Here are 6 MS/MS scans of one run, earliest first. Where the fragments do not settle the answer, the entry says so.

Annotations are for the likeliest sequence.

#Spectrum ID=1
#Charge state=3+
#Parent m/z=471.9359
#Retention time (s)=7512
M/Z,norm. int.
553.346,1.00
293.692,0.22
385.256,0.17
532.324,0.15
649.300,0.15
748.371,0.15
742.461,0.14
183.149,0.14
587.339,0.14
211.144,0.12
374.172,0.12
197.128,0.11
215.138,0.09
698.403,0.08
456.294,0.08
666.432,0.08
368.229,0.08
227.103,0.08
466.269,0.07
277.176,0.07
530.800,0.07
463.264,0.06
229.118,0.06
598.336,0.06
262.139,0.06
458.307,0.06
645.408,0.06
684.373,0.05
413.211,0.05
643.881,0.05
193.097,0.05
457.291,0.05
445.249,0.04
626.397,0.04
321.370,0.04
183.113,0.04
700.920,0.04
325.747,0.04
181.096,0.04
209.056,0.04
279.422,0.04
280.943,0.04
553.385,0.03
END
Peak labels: 183.15 internal-LP-CO; 211.14 internal-LP; 227.10 internal-PE; 277.18 y5^2; 368.23 y3-NH3; 374.17 internal-PEF; 385.26 y3; 456.29 y4; 553.35 y5; 649.30 b5; 666.43 y6; 684.37 b6-CH4SO; 748.37 b6
What it could be:
- M(ox)KPEFVLPAPIR (90%)
PTMs: oxidation on M1; Calculated monoisotopic mass: 1412.7850 Da; Bonds covered: 5 of 11; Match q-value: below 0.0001; Protein match: Alpha-1,4-glucan:maltose-1-phosphate maltosyltransferase (glgE, Q8KAR6)

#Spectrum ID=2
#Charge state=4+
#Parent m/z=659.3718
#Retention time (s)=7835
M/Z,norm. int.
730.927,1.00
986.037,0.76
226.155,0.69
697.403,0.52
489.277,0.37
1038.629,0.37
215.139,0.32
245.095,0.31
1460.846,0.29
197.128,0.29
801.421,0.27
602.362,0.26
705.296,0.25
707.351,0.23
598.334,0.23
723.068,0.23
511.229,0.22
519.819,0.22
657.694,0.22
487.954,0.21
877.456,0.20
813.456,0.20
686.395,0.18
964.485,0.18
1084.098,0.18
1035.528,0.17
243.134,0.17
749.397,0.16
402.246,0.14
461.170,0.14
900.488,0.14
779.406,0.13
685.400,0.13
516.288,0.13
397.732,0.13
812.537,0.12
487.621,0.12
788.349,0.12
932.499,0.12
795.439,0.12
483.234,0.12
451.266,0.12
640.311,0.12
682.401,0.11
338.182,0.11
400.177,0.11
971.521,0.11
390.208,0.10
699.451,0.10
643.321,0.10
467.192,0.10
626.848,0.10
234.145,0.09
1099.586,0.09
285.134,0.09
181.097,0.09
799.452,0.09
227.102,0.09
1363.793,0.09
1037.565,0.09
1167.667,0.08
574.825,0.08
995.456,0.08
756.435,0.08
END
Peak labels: 215.14 a2; 243.13 b2; 487.62 y13^3; 487.95 y13^3 iso1; 511.23 internal-PEFH; 519.82 y9^2; 657.69 y17^3; 682.40 y12^2; 699.45 y6; 707.35 internal-PVPEFH; 723.07 y19^3; 730.93 y13^2; 799.45 y14^2; 812.54 y7; 986.04 y17^2; 1037.57 b9; 1038.63 y9; 1084.10 y19^2; 1167.67 y10; 1363.79 y12; 1460.85 y13
What it could be:
- LEPKPVPEFHPPVEPEITRPVVK (90%)
PTMs: none; Calculated monoisotopic mass: 2633.4581 Da; Bonds covered: 10 of 22; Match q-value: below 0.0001; Protein match: Peptidase, M16 family (CT1548, Q8KC77)
Likely co-fragmented peptide: VTHLFVPM(ox)ASGAM(ox)ISGIGR, charge 3, m/z 659.34; its peaks: 338.18 b3; 402.25 y4; 451.27 b4; 489.28 y5; 598.33 b5; 602.36 y6; 697.40 b6; 749.40 y7; 877.46 y9; 964.49 y10; 1035.53 y11

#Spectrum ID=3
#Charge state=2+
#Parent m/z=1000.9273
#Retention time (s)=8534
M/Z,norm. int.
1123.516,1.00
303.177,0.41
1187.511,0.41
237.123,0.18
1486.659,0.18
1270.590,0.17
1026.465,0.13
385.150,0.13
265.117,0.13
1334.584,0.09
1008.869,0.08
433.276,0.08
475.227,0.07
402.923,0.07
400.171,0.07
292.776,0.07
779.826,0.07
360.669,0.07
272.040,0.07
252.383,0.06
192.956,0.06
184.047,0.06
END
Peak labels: 237.12 a2; 265.12 b2; 303.18 y3; 475.23 y5; 1026.47 y10-CH4SO; 1123.52 y11-CH4SO; 1187.51 y11; 1270.59 y12-CH4SO; 1334.58 y12; 1486.66 y14-CH4SO
What it could be:
- TYWSEFPGM(ox)YFTGDGAR (90%)
PTMs: oxidation on M9; Calculated monoisotopic mass: 1999.8411 Da; Bonds covered: 5 of 16; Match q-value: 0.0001; Protein match: Acetyl-coenzyme A synthetase (acsA, Q8KBY0)

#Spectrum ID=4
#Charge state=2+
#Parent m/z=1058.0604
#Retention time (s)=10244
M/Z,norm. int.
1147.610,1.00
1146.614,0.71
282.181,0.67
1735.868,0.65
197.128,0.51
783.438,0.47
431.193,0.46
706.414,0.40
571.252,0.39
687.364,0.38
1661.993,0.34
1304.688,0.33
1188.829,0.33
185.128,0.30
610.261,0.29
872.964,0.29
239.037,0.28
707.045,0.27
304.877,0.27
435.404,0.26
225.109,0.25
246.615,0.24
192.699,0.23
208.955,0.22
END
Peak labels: 185.13 b2; 282.18 b3; 431.19 internal-PGFE; 706.41 y6; 1146.61 y11; 1147.61 y11 iso1; 1304.69 y13
What it could be:
- ALPVPGFEGTPGATNAIDFLK (90%)
PTMs: none; Calculated monoisotopic mass: 2114.1048 Da; Bonds covered: 5 of 20; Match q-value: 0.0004

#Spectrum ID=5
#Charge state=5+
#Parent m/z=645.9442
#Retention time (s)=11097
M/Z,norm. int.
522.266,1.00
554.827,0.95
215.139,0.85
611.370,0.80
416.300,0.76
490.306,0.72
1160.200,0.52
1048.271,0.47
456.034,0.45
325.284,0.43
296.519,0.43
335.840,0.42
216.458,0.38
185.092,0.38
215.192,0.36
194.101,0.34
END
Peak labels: 185.09 internal-PS; 215.14 a2; 416.30 y3; 490.31 y8^2; 554.83 y9^2; 611.37 y10^2
What it could be:
- LEDYEALNHIFTPSFNLLELEAHILKR (60%)

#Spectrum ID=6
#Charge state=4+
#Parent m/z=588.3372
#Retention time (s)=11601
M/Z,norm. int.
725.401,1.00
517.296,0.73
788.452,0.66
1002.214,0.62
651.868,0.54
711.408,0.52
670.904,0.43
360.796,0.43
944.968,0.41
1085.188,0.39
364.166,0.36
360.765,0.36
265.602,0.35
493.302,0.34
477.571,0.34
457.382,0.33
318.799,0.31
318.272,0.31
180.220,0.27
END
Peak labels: 517.30 y5; 651.87 b11^2; 725.40 b12^2; 788.45 y8
What it could be:
- VRLFRPFDVATFIASLPSSVK (60%)

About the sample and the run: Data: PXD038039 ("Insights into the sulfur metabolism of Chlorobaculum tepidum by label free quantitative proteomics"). The sample is from Chlorobaculum tepidum TLS. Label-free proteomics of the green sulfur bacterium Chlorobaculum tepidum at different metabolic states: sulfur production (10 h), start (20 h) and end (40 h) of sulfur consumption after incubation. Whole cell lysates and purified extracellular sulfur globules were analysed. Digestion: trypsin. Spectra were acquired by HCD fragmentation.